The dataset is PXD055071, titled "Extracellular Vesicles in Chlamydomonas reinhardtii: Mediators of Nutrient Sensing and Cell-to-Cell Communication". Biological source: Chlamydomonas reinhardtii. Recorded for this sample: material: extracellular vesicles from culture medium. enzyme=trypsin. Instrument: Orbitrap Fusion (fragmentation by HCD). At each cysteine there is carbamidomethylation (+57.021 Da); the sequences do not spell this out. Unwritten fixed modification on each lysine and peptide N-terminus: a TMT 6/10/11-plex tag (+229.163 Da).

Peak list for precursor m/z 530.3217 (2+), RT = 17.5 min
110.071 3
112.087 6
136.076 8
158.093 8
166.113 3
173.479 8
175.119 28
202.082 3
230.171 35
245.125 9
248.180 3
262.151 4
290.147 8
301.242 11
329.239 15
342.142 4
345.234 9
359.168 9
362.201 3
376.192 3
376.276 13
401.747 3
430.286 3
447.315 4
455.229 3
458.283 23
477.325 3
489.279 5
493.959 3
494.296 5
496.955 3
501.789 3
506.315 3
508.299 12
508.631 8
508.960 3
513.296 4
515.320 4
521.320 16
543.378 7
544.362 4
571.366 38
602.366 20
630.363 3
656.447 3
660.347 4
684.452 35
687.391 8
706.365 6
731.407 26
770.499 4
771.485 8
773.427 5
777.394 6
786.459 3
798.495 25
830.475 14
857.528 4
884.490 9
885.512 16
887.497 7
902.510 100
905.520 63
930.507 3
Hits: {"VELLNSR": "good, 90%", "VELINSR": "speculative, 10%"}
Mass alone cannot separate the I and L versions.
PTMs: only the fixed ones; Backbone bonds with an ion: 6 of 6; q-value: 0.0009; Order taken from the database: none
Assignments, assuming the first:
110.071 3 ?
112.087 6 immonium R-NH3
136.076 8 ?
158.093 8 y1-NH3
166.113 3 ?
173.479 8 ?
175.119 28 y1
202.082 3 int NS
230.171 35 intact tag
245.125 9 y2-NH3
248.180 3 ?
262.151 4 y2
290.147 8 ?
301.242 11 a1
329.239 15 b1
342.142 4 ?
345.234 9 ?
359.168 9 y3-NH3
362.201 3 ?
376.192 3 y3
376.276 13 ?
401.747 3 ?
430.286 3 a2
447.315 4 ?
455.229 3 ?
458.283 23 b2
477.325 3 ?
489.279 5 y4
493.959 3 ?
494.296 5 ?
496.955 3 ?
501.789 3 ?
506.315 3 ?
508.299 12 ?
508.631 8 ?
508.960 3 ?
513.296 4 ?
515.320 4 ?
521.320 16 parent-H2O++
543.378 7 ?
544.362 4 ?
571.366 38 b3
602.366 20 y5
630.363 3 ?
656.447 3 ?
660.347 4 ?
684.452 35 b4
687.391 8 ?
706.365 6 ?
731.407 26 y6
770.499 4 a5
771.485 8 ?
773.427 5 ?
777.394 6 ?
786.459 3 ?
798.495 25 b5
830.475 14 ?
857.528 4 ?
884.490 9 ?
885.512 16 ?
887.497 7 ?
902.510 100 ?
905.520 63 ?
930.507 3 ?